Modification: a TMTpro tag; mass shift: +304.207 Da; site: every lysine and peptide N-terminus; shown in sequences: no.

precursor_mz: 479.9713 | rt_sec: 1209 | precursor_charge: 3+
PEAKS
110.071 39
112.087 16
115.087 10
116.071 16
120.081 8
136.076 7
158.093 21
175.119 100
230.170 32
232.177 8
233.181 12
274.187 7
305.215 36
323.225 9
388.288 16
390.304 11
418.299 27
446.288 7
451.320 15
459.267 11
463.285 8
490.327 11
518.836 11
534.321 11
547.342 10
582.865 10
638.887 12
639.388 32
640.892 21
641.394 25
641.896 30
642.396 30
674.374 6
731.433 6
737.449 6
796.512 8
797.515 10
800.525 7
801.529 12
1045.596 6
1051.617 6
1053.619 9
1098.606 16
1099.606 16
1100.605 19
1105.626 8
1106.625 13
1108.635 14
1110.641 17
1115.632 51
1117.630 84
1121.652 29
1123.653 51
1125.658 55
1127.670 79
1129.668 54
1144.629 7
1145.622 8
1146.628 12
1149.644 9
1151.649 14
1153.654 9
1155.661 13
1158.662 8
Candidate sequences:
  IEKGQVR (prob. 0.98)
Molecular formula: C51[13C]14H114N14[15N]4O17; Theoretical neutral mass: 1436.8960 Da; Intensity explained: 22%; Bond coverage: 6 of 6; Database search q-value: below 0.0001; Precursor neutral mass: 1436.892 Da
Interpreted peaks:
  175.12 y(1)
  274.19 y(2)
  459.27 y(4)
  446.29 y(5)^2
  418.30 b(1)
  547.34 b(2)
  490.33 b(3)^2
  518.84 b(4)^2
  582.87 b(5)^2
  158.09 y(1)-17
  390.30 a(1)
  112.09 immonium R-17
  305.22 intact tag

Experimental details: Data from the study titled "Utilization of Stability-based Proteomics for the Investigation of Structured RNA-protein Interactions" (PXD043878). This sample is of Homo sapiens origin. Experimental condition: strain: LNCaP; material: nuclear lysate. The peptides come from proteins digested with trypsin. Measured on Orbitrap Exploris 480 (HCD).